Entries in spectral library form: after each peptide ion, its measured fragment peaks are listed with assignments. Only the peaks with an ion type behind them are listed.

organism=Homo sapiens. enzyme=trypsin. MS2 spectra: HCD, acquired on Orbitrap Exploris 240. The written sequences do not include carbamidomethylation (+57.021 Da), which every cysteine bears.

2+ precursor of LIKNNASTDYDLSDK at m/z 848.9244
101.107 : 0.034 <K immonium>
129.102 : 1.000 <y_1-H2O>
130.086 : 0.060 <y_1-NH3>
147.113 : 0.098 <y_1>
199.180 : 0.279 <a_2>
227.175 : 0.076 <b_2>
229.093 : 0.051 <int. NN>
242.186 : 0.047 <int. IK>
243.145 : 0.028 <int. KN>
244.128 : 0.029 <y_2-H2O>
262.139 : 0.144 <y_2>
300.130 : 0.032 <int. NNA>
331.159 : 0.030 <y_3-H2O>
349.172 : 0.213 <y_3>
357.190 : 0.044 <int. KNN>
394.123 : 0.038 <int. DYD>
452.288 : 0.036 <b_4-NH3>
462.255 : 0.188 <y_4>
469.313 : 0.078 <b_4>
577.285 : 0.115 <y_5>
654.393 : 0.033 <b_6>
727.328 : 0.112 <y_13-NH3^2+>
735.841 : 0.406 <y_13^2+>
740.342 : 0.162 <y_6>
792.383 : 0.047 <y_14^2+>
840.402 : 0.108 <prec-NH3^2+>
855.371 : 0.059 <y_7>
940.465 : 0.028 <b_9-NH3>
956.430 : 0.103 <y_8>
1043.455 : 0.233 <y_9>
1114.477 : 0.142 <y_10>
1210.519 : 0.037 <y_11-H2O>
1228.538 : 0.145 <y_11>
1324.549 : 0.040 <y_12-H2O>
1325.546 : 0.062 <y_12-NH3>
1342.568 : 0.226 <y_12>
1470.657 : 0.073 <y_13>
Confidence: high